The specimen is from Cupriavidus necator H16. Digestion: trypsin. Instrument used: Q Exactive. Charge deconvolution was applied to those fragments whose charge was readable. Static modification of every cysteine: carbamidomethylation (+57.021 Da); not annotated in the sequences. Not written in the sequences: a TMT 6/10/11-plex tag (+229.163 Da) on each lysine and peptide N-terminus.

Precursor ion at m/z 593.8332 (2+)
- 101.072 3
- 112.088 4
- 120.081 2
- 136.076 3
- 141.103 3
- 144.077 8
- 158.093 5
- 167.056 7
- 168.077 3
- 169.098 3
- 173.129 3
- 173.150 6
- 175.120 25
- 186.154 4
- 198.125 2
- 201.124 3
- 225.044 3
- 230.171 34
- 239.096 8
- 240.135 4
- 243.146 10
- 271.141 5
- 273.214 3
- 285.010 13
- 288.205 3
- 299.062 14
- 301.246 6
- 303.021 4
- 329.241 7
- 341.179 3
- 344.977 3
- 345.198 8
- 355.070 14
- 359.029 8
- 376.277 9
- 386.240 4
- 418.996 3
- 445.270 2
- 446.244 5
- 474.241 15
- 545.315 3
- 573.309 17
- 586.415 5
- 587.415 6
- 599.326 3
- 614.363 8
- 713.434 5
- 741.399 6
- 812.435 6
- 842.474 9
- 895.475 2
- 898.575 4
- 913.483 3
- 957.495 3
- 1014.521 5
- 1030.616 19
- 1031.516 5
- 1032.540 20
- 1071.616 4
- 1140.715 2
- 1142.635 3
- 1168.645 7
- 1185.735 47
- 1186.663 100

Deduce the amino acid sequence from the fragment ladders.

The 2+ precursor ion, m/z 593.8332, has neutral mass 1185.652 Da.

Start at 19.018 (water plus a proton) and follow the y series from the C-terminus:
y1 175.120: +156.102 = R
y 614.363: +439.243 = a gap (residues unknown)
y 713.434: +99.071 = V
y 842.474: +129.040 = E
Subtract the last y ion from the whole peptide (MH+): 344.19 = D with the terminal +229.16

The b ions, taken from the N-terminus, build up from a proton (1.007):
b1 345.198: +344.191 = D with the terminal +229.16
b2 474.241: +129.043 = E
b3 573.309: +99.068 = V
b5 741.399: +168.090 = a gap that may be A + P (this step gives no order)
b6 812.435: +71.036 = A
b7 913.483: +101.048 = T
From the end of the b ladder to the whole peptide (MH+, less water): 255.17 = a gap that may be R + V (this step gives no order)

From b 913.483, y 175.120 and the neutral mass: 99.06 = V

Putting the steps together: DEV<168.090>ATVR. This is not a full sequence.

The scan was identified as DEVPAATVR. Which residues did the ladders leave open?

168.090 Da is PA, whose residues add up to 168.090.
Whole peptide: calculated 1185.656 Da, measured 1185.652.

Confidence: high, 99%
Fragment annotation:
imm(R-NH3)	112.088
y1-NH3	158.093
y1	175.120
tag ion	230.171
internal-PAA	240.135
b1	345.198
a2	446.244
b2	474.241
a3	545.315
b3	573.309
y6	614.363
y7	713.434
b5	741.399
b6	812.435
y8	842.474
b7-H2O	895.475
b7	913.483
precursor	1186.663